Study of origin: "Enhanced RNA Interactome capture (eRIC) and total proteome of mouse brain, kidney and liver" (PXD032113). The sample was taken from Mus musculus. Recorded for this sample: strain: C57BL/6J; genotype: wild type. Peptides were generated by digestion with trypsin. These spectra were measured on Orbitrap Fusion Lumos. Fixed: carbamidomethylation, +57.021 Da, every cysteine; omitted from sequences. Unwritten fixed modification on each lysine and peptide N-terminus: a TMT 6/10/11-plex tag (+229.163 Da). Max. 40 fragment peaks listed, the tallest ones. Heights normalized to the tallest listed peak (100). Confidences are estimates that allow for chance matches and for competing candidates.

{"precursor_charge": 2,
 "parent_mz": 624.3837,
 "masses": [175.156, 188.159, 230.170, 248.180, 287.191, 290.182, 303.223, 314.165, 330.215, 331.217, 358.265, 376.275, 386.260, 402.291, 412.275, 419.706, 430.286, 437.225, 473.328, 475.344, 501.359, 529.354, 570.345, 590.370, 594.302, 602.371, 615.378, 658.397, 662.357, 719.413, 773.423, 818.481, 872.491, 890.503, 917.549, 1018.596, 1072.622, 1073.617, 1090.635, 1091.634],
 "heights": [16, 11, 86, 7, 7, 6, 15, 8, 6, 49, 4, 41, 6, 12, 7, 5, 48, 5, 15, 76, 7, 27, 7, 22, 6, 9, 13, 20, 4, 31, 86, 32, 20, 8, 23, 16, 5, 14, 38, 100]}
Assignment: LSVEDVK (confidence 0.75)
Measured neutral mass: 1246.753 Da
Peak labels:
230.170	intact tag
358.265	y1-H2O
376.275	y1
402.291	a2
412.275	b2-H2O
430.286	b2
475.344	y2
501.359	a3
529.354	b3
590.370	y3
615.378	parent-H2O^2
658.397	b4
719.413	y4
773.423	b5
818.481	y5
872.491	b6